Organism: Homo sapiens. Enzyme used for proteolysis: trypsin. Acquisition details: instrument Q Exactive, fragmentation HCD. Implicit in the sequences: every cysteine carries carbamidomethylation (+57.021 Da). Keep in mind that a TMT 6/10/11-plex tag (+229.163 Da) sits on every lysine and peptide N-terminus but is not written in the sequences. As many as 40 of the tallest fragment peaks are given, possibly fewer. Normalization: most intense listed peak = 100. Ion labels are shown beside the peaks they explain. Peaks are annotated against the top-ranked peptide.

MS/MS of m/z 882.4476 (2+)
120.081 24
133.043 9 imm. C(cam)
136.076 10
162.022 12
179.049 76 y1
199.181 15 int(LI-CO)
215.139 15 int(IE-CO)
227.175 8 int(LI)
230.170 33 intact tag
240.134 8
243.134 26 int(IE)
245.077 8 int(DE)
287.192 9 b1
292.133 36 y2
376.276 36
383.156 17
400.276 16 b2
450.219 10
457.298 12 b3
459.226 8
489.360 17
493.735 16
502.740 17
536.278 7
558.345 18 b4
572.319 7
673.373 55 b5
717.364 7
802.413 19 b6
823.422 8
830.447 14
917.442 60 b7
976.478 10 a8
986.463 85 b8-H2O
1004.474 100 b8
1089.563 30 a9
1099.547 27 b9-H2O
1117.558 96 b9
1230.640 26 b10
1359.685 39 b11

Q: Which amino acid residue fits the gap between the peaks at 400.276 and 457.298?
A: The separation is 57.022, consistent with glycine (G) at residue mass 57.021.

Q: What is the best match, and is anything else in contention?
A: GLGTDEDSLIEIIC
Match confidence: 99%

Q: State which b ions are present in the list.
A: b1, b2, b3, b4, b5, b6, b7, b8, b9, b10 and b11.

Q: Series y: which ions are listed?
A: y1 and y2.

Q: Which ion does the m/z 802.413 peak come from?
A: The annotation at m/z 802.413 is b6, which stands for the first 6 residues (GLGTDE), charge 1+.